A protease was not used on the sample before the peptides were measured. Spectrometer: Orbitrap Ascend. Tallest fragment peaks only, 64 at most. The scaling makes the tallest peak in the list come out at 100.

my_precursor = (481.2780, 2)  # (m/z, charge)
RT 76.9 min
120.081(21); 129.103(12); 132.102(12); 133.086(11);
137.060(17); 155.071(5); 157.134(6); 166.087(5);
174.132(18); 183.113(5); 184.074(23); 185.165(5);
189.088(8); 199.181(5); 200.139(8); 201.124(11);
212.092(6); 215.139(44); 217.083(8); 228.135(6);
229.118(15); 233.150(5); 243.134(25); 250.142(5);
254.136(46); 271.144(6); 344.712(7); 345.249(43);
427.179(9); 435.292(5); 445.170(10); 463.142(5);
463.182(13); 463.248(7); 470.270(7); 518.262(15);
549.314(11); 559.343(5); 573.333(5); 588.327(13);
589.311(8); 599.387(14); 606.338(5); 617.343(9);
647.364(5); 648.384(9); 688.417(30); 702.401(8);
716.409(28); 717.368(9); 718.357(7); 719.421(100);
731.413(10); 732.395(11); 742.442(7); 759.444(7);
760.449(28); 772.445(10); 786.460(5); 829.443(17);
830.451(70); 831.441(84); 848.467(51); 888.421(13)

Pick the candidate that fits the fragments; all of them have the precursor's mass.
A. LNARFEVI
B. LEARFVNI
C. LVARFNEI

Option B, LEARFVNI.

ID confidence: 0.99
Fragment ions: imm(F) at 120.08 | y_1 at 132.10 | a_2 at 215.14 | y_2-18 at 228.14 | y_2-17 at 229.12 | b_2 at 243.13 | b_4 at 470.27 | b_5 at 617.34 | y_5 at 648.38 | a_6 at 688.42 | y_6-17 at 702.40 | b_6 at 716.41 | y_6 at 719.42 | b_7 at 830.45 | y_7-17 at 831.44 | y_7 at 848.47